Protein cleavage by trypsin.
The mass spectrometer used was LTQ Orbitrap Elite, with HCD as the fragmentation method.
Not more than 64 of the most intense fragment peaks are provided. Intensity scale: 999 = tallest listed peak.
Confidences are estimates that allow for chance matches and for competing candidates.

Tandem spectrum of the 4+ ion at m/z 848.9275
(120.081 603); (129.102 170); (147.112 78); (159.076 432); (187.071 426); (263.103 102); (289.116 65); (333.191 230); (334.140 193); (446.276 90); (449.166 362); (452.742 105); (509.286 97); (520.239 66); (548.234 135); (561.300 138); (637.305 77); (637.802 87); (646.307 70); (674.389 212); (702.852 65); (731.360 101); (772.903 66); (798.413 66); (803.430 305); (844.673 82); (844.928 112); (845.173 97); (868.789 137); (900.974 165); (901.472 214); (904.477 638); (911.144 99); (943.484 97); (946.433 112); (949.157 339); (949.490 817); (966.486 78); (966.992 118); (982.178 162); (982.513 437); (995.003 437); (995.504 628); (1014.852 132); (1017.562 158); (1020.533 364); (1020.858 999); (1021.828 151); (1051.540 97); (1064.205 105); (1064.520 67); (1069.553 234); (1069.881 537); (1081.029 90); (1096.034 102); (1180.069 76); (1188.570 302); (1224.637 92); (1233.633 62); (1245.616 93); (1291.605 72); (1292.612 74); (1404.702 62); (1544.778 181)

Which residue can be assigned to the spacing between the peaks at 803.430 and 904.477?
Observed 101.047, residue mass 101.048, matched to threonine (T).

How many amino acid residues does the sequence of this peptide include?
Residues: 30.

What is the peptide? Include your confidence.
DAFDVNQRPTFLGMGAKPVDSELTELDIWK (99%)

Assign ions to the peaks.
147.11 y1 | 333.19 y2 | 446.28 y3 | 561.30 y4 | 674.39 y5 | 803.43 y6 | 904.48 y7 | 452.74 y7++ | 1017.56 y8 | 509.29 y8++ | 1233.63 y10 | 1544.78 y13 | 772.90 y13++ | 900.97 y16++ | 966.49 y17++ | 995.00 y18++ | 1051.54 y19++ | 911.14 y24+++ | 949.16 y25+++ | 982.18 y26+++ | 1020.53 y27+++ | 1069.55 y28+++ | 187.07 b2 | 334.14 b3 | 449.17 b4 | 548.23 b5 | 946.43 b8 | 1291.61 b11 | 646.31 b11++ | 1404.70 b12 | 702.85 b12++ | 731.36 b13++ | 1188.57 b22++ | 129.10 y1-H2O | 637.31 b11-H2O++ | 159.08 a2 | 520.24 a5 | 844.67 precursor-NH3++++ | 263.10 int(FD) | 120.08 Imm-F | 637.80 b11-H2O++ M+1 | 844.93 precursor-NH3++++ M+1 | 845.17 precursor-NH3++++ M+2 | 901.47 y16++ M+1 | 949.49 y25+++ M+1 | 966.99 y17++ M+1 | 982.51 y26+++ M+1 | 995.50 y18++ M+1 | 1069.88 y28+++ M+1 | 1292.61 b11 M+1

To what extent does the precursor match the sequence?
Calculation gives m/z 848.9262, hence an error of +1.5 ppm.